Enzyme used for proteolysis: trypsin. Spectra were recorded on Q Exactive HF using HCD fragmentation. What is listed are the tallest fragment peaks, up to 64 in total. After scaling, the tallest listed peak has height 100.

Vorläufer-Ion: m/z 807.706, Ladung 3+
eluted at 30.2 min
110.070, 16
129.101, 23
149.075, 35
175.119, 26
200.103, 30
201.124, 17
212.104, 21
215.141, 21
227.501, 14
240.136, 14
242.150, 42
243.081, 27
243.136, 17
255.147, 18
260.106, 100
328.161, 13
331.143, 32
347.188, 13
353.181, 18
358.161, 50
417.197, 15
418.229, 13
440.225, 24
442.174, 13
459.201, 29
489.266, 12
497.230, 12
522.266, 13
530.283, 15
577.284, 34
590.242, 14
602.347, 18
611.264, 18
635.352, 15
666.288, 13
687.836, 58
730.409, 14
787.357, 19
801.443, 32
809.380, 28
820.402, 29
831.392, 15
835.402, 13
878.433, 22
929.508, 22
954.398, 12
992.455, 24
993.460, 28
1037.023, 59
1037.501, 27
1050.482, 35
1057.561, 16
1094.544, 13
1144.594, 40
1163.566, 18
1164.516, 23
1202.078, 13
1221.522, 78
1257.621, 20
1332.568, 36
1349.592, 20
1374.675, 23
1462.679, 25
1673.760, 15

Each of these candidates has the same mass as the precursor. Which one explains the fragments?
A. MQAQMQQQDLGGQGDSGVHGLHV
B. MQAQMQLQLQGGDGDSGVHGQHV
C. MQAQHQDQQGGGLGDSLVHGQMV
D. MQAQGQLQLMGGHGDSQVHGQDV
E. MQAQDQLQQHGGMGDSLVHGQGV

It's B: MQAQMQLQLQGGDGDSGVHGQHV. Matched b and y fragment ions: 5 for A, 16 for B, 3 for C, 3 for D and 3 for E.

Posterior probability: 0.99
Peak annotations: 260.11 -> b2, 1221.52 -> y13, 242.15 -> internal QL, 1332.57 -> y14-NH3, 577.28 -> y5, 331.14 -> b3, 200.10 -> internal QA, 820.40 -> y8, 459.20 -> b4, 993.46 -> y10 13C, 243.08 -> b2-NH3, 1462.68 -> y15, 440.23 -> y4, 992.46 -> y10, 1164.52 -> y12, 212.10 -> y4-NH3^2, 1349.59 -> y14, 1257.62 -> b11, 787.36 -> y16-NH3^2, 611.26 -> y13^2, 255.15 -> y2, 110.07 -> immonium H, 831.39 -> b7, 590.24 -> b5, 666.29 -> y14-H2O^2, 328.16 -> internal QAQ, 442.17 -> b4-NH3
Probably co-isolated: IEDLSQQAQLAAAEK, 2+, precursor 807.92. Ions: 243.14 -> b2, 358.16 -> b3, 418.23 -> y4, 489.27 -> y5, 602.35 -> y6, 730.41 -> y7, 801.44 -> y8, 929.51 -> y9, 1057.56 -> y10, 1144.59 -> y11